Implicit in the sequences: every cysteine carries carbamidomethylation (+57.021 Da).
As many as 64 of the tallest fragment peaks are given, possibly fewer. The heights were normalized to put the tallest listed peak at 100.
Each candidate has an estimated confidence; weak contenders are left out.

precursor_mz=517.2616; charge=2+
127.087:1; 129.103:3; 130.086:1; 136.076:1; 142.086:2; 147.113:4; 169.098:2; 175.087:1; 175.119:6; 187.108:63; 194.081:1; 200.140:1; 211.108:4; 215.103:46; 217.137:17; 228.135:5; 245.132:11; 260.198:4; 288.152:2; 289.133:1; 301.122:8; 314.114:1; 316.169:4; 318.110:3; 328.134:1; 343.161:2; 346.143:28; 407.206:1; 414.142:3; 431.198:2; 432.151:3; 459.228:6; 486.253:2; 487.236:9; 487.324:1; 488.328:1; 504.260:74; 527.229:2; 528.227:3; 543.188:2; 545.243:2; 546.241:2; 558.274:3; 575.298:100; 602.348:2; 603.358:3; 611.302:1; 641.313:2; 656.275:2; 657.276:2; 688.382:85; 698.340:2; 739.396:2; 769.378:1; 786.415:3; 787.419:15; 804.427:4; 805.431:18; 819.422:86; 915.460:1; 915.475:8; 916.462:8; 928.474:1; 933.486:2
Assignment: DVMLAPTMR
Assignment confidence: 99%
Could also be: none
Calculated monoisotopic mass: 1032.5096 Da
Error: -0.9 ppm
Backbone bonds with an ion: 6 of 8
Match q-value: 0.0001
Source protein: Glycerol-3-phosphate dehydrogenase [NAD(+)] (LOC113500918, A0A7E5WB60)
Fragment ions:
  169.098 internal AP
  175.119 y1
  187.108 a2
  215.103 b2
  217.137 internal ML-CO
  245.132 internal ML
  288.152 y5^2
  289.133 y2-NH3
  316.169 internal MLA
  328.134 b3-H2O
  346.143 b3
  407.206 y3
  459.228 b4
  486.253 y4-H2O
  487.236 y4-NH3
  504.260 y4
  558.274 y5-NH3
  575.298 y5
  688.382 y6
  819.422 y7

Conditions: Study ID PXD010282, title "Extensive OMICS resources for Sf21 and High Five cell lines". Organisms in this study: Spodoptera frugiperda and Trichoplusia ni. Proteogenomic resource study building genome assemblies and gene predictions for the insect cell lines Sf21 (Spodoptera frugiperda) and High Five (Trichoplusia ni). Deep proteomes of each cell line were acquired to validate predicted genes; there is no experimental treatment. Sample details: strain: High Five; material: cells; extract: tryptic peptides, high pH reversed-phase prefractionated; method: MaxQuant Andromeda peak list, HCD FTMS. The digest was prepared with trypsin. The software merged each recognised isotope cluster into one peak at charge 1.